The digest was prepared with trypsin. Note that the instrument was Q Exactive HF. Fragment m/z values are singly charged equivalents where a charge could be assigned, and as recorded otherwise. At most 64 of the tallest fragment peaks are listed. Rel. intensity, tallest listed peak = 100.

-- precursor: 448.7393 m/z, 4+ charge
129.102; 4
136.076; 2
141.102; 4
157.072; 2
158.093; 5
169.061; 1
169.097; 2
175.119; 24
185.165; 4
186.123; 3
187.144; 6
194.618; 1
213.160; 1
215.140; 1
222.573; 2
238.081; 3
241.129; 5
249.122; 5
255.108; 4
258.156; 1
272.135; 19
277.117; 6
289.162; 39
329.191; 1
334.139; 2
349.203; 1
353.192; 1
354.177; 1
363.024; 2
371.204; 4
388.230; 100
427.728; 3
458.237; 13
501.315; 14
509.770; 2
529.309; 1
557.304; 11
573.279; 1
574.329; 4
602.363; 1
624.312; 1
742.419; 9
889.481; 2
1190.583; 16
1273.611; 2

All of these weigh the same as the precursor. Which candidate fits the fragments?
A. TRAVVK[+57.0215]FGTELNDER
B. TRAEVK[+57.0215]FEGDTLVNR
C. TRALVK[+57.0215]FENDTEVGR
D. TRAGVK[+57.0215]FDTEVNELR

Answer: B
b and y ion matches: 3 for A, 13 for B, 3 for C and 3 for D.

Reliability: 90%
Peak labels:
  158.093 y1-17
  175.119 y1
  185.165 internal-LV-28
  187.144 internal-TL-28
  194.618 y3^2
  213.160 internal-LV
  215.140 internal-TL
  241.129 b2-17
  249.122 internal-FE-28
  258.156 b2
  272.135 y2-17
  277.117 internal-FE
  289.162 y2
  329.191 b3
  334.139 internal-FEG
  371.204 y3-17
  388.230 y3
  458.237 b4
  501.315 y4
  509.770 b8^2
  529.309 a5
  557.304 b5
  602.363 y5
  742.419 b6
  1190.583 b10
  1273.611 b11-18